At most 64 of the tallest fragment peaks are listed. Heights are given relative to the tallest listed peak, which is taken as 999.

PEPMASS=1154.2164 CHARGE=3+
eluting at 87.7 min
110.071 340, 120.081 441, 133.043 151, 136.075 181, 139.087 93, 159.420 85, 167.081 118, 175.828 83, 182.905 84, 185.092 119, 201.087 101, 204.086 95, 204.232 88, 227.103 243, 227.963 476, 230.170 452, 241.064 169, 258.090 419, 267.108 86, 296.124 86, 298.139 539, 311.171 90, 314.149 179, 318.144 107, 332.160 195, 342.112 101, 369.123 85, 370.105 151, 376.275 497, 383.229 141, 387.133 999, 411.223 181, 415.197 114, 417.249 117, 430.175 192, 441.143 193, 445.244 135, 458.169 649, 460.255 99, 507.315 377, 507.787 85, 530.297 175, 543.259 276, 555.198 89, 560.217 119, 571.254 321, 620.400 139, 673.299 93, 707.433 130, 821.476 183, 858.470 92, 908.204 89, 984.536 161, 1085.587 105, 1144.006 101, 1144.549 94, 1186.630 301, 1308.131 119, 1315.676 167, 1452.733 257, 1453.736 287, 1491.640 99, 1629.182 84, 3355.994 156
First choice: C(cam)PEALFQPSFLGMEAC(cam)GIHETTYNSIMK(tmt) [confident]
Modified residues: carbamidomethylation on C1, carbamidomethylation on C16 and a TMT 6/10/11-plex tag on K28 | Mass error: +2.9 ppm | Matched intensity: 72% | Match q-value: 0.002 | Protein: Actin-5C (Act5C, P10987) | Position in protein: 258-285 | Stretches of unproven order: C1-P2, F6-Q7, P8-I18
Assignments:
376.275  y1+
507.315  y2+
620.400  y3+
707.433  y4+
821.476  y5+
984.536  y6+
1085.587  y7+
1186.630  y8+
1315.676  y9+
1452.733  y10+
1308.131  y21++
258.090  b2+
387.133  b3+
458.169  b4+
571.254  b5+
369.123  b3-H2O+
133.043  a1+
430.175  a4+
543.259  a5+
167.081  internal PS-H2O
185.092  internal PS
201.087  internal EA
227.103  internal PE
267.108  internal HE
298.139  internal PEA
314.149  internal PSF-H2O
332.160  internal PSF
411.223  internal PEAL
445.244  internal PSFL
460.255  internal ALFQ
110.071  imm. H
120.081  imm. F
136.075  imm. Y
230.170  tag ion
1453.736  y10+ isotope

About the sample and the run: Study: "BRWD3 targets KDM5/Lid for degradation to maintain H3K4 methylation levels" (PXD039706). Sample source (organism): Drosophila melanogaster. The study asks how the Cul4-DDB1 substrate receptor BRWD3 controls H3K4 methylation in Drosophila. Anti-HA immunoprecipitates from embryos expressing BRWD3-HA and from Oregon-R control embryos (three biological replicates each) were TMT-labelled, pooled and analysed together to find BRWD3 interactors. Recorded for this sample: material: embryos; time: 18-24 h after egg laying; extract: anti-HA immunoprecipitation; mixed conditions: BRWD3-HA IP and Oregon-R control IP, 3 replicates each. Cleaved with trypsin. Instrument: Orbitrap Fusion, HCD.